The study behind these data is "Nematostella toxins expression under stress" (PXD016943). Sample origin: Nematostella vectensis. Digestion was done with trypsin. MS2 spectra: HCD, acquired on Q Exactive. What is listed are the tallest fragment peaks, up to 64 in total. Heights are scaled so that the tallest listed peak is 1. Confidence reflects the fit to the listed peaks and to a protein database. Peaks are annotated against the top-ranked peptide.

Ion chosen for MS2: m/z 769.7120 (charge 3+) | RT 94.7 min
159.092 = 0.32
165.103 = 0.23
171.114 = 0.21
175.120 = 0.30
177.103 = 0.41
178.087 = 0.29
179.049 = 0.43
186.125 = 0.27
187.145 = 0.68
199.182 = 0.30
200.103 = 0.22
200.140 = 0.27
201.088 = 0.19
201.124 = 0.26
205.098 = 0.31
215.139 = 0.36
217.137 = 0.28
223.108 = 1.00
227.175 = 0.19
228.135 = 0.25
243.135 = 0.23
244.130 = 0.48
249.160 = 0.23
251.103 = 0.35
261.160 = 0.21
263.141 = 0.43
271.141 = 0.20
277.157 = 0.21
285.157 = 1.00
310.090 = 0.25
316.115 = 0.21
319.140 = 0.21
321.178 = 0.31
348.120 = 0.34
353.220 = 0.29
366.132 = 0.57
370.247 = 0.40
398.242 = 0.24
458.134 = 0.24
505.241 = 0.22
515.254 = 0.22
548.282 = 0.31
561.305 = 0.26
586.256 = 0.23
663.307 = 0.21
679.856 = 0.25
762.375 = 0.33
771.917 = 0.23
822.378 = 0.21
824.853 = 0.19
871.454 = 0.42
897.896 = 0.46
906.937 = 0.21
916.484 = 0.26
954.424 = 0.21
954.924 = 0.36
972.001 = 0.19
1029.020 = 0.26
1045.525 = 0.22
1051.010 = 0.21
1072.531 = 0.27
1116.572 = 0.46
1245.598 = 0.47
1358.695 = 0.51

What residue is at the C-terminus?
Arginine [R].

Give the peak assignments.
y1 = 175.120, a2 = 223.108, b2 = 251.103, int(AQA) = 271.141, int(DAE) = 316.115, b3-H2O = 348.120, b3 = 366.132, y4 = 561.305, y11 2+ = 679.856, y13 2+ = 771.917, y15 2+ = 871.454, y7 = 916.484, y18 2+ = 1029.020, y8 = 1045.525, y19 2+ = 1072.531, y9 = 1116.572, y10 = 1245.598, y11 = 1358.695

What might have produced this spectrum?
YSDAEAQAILEAENLQEEKR
Conf.: 0.99

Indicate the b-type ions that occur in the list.
b2 and b3.

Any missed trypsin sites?
1 (after K19).

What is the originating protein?
Uncharacterized protein (NEMVEDRAFT_v1g232720, A7S562), residues 42 to 61.